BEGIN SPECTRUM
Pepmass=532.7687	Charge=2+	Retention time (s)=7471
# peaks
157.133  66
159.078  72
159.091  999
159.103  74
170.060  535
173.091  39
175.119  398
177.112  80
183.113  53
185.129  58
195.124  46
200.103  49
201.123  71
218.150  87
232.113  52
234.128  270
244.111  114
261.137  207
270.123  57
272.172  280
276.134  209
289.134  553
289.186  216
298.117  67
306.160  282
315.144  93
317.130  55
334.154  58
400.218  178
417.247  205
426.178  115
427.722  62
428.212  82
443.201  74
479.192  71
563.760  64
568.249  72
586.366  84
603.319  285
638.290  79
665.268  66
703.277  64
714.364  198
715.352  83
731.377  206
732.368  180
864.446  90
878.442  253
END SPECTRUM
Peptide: WFQWQAAK
Probability: 99%
Modified residues: none; Elemental formula: C53H69N13O11; Mass error: -1.0 ppm; Share of listed intensity explained: 41%; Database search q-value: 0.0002; Source protein: Probable outer membrane protein (PA4974, Q9HUJ1); Organism: Pseudomonas aeruginosa; Order not fixed by the main ion series: A7-K8
Annotated peaks: 159.091: immonium W; 201.123: y(2)-NH3; 218.150: y(2); 289.186: y(3); 306.160: a(2); 334.154: b(2); 400.218: y(4)-NH3; 417.247: y(4); 443.201: int(QWQ); 603.319: y(5); 714.364: y(6)-NH3; 731.377: y(6); 878.442: y(7)

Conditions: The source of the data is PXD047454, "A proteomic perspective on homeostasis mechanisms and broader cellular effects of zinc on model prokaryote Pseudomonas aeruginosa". Sample: Pseudomonas aeruginosa PAO1. Proteins were cut into peptides with trypsin. Note that the instrument was Q Exactive.